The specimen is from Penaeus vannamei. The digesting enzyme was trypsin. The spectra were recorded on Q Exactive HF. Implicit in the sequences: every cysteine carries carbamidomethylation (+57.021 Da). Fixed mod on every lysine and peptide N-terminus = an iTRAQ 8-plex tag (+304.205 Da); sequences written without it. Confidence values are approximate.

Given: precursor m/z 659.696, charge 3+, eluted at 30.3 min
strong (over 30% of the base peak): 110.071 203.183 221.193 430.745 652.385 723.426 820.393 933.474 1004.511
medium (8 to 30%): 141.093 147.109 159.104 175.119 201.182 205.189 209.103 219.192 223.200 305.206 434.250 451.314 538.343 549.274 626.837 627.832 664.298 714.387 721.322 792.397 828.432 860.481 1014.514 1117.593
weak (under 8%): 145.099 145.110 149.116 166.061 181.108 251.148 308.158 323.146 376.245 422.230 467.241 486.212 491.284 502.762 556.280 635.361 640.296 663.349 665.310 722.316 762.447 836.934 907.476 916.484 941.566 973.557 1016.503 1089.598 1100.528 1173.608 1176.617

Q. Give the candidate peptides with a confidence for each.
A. EDDGVLAIHANSK, high

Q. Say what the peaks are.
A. 451.314 y1, 538.343 y2, 652.385 y3, 723.426 y4, 860.481 y5, 430.745 y5²⁺, 973.557 y6, 434.250 b1, 549.274 b2, 664.298 b3, 721.322 b4, 820.393 b5, 933.474 b6, 1004.511 b7, 1117.593 b8, 627.832 b9²⁺, 663.349 b10²⁺, 635.361 y3-NH3, 422.230 y5-NH3²⁺, 792.397 a5, 1089.598 a8, 181.108 int(HA-CO), 209.103 int(HA), 251.148 int(IH), 110.071 imm H

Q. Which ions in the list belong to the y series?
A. y1, y2, y3, y4, y5 and y6.

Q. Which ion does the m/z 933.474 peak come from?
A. For m/z 933.474, the assignment is b6: the first 6 residues (EDDGVL), charge 1+.

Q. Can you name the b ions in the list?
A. b1, b2, b3, b4, b5, b6, b7, b8, b9 and b10.